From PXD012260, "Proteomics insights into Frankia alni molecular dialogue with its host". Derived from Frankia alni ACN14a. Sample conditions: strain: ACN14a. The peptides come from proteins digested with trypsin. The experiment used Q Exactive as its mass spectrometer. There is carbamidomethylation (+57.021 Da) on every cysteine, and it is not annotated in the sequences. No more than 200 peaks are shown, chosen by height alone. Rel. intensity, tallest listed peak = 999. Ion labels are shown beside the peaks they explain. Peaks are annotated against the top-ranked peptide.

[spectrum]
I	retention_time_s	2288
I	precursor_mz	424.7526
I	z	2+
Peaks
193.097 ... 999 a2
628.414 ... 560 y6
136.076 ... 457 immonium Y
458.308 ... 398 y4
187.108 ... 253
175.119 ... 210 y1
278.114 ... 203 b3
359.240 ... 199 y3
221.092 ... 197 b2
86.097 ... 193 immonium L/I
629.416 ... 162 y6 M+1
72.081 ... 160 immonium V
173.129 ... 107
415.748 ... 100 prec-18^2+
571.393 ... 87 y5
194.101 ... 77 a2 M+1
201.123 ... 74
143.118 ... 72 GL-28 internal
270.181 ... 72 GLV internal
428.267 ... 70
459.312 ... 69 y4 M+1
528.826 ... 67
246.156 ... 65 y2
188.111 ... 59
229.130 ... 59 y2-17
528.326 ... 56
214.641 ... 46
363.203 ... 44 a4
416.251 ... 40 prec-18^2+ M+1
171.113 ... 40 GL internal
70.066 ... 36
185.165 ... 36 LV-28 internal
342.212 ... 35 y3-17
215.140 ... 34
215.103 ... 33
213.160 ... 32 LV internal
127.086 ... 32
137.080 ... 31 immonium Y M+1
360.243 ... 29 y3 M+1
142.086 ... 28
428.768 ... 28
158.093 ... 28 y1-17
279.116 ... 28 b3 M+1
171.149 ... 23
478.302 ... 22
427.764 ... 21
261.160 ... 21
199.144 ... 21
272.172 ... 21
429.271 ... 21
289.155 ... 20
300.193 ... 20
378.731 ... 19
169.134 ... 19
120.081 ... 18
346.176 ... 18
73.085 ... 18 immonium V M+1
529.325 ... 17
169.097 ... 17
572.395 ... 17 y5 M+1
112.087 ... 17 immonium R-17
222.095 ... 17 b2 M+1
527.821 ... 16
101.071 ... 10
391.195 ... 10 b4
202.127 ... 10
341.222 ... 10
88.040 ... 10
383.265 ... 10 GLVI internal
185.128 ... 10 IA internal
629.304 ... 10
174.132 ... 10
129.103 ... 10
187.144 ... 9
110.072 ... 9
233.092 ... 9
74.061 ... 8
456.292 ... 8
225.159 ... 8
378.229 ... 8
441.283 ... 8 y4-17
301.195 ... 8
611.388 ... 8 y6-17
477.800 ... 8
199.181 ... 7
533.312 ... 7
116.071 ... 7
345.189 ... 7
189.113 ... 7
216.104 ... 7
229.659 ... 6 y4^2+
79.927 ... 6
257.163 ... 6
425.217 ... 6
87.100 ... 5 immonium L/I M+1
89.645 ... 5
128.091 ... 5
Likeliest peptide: GYGLVIAR (prob. 0.99)
Modified residues: none
Chemical formula: C39H65N11O10
Monoisotopic mass: 847.4916 Da
Precursor error: -1.1 ppm
Bonds covered: 6 of 7
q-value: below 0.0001
From protein: Uncharacterized protein (FRAAL3801, Q0RJ68)
Location: 22-29
Taxon: Frankia alni
Observed mass: 847.491 Da